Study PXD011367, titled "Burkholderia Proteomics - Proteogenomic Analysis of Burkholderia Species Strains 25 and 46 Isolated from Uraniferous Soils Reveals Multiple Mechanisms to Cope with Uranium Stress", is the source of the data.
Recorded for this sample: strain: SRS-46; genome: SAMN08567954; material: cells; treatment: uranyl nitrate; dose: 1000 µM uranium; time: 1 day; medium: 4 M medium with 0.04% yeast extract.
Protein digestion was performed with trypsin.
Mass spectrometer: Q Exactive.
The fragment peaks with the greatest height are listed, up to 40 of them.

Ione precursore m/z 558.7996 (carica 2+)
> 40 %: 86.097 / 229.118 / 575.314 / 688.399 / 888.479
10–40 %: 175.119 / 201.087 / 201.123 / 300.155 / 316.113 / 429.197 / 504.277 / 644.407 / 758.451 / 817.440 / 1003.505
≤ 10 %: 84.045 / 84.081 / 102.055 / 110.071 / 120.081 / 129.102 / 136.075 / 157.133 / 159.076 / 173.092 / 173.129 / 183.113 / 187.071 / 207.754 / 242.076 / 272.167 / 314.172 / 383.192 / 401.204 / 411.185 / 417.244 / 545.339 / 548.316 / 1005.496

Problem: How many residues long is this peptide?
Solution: Peptide length = 10 residues.

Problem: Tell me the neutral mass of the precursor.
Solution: Result 1115.585 Da; calc: (m/z − 1.00728) × 2.

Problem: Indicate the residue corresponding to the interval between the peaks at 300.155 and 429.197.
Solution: The gap equals 129.042 and corresponds to glutamate (E), which has a residue mass of 129.043.

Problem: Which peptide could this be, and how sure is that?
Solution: IDAEIASLER [firm]

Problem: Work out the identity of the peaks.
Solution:
86.097 imm(L/I)
575.314 y5
229.118 b2
688.399 y6
888.479 y8
1003.505 y9
201.123 a2
504.277 y4
817.440 y7
175.119 y1
300.155 b3
429.197 b4
201.087 AE internal
316.113 DAE internal
173.092 AE-CO internal
102.055 imm(E)
187.071 DA internal
401.204 a4
314.172 AEI internal
411.185 b4-H2O
417.244 y3
84.045 imm(E-H2O)
159.076 AS internal

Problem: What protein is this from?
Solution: ClpB protein (clpV1_3, A0AAE8T4R9, Burkholderia cepacia), residues 451 to 460; number of other genes with the same peptide: 19.

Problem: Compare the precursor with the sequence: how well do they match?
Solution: The theoretical m/z is 558.7984, which gives an error of +2.1 ppm.

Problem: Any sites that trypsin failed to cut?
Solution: The peptide contains none.

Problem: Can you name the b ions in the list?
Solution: b2, b3 and b4.